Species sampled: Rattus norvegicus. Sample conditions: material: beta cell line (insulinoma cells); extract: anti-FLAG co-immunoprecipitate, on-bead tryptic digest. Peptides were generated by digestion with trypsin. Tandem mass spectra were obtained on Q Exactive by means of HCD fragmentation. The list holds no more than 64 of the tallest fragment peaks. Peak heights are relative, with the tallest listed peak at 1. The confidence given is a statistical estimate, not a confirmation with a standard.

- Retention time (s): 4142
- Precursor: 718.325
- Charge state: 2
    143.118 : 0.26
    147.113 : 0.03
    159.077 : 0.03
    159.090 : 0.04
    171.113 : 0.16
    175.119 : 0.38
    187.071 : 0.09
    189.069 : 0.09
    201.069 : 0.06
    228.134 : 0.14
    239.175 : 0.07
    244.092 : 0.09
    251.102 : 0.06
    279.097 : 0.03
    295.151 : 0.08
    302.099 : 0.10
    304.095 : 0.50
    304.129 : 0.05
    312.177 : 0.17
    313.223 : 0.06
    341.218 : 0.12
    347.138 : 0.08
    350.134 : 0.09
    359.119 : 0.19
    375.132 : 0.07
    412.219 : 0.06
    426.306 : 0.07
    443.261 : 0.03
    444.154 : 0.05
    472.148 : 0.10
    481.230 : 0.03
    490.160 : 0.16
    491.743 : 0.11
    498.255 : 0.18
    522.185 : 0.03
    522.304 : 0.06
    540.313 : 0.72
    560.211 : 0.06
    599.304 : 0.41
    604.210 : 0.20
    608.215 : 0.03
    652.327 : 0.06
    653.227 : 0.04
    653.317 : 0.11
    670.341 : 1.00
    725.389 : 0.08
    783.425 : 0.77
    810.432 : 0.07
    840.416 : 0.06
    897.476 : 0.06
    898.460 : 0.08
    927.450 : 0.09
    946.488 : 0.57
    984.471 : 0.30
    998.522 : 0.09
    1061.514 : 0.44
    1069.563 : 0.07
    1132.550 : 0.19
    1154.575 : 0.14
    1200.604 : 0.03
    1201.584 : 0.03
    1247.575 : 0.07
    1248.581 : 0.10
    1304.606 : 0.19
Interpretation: MGDADYLATWHR (very strong)
Elemental formula: C63H90N18O19S
Monoisotopic mass: 1434.6350 Da
Explained intensity: 65%
Bonds covered: 11 of 11
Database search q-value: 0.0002
Protein match: Protein deacetylase HDAC6 (Hdac6, A0A8I6GM68)
Species: Rattus norvegicus
Precursor neutral mass: 1434.635 Da
Interpreted peaks: 159.077 int DA-CO, 159.090 immonium W, 175.119 y1, 187.071 int DA, 189.069 b2, 244.092 int GDA, 251.102 int DY-CO, 279.097 int DY, 295.151 y2-NH3, 302.099 int DAD, 304.095 b3, 312.177 y2, 347.138 a4, 350.134 int ADY, 359.119 int GDAD, 375.132 b4, 472.148 b5-H2O, 481.230 y3-NH3, 490.160 b5, 498.255 y3, 599.304 y4, 652.327 y5-H2O, 653.227 b6, 653.317 y5-NH3, 670.341 y5, 783.425 y6, 946.488 y7, 1061.514 y8, 1132.550 y9, 1247.575 y10, 1248.581 y10 M+1, 1304.606 y11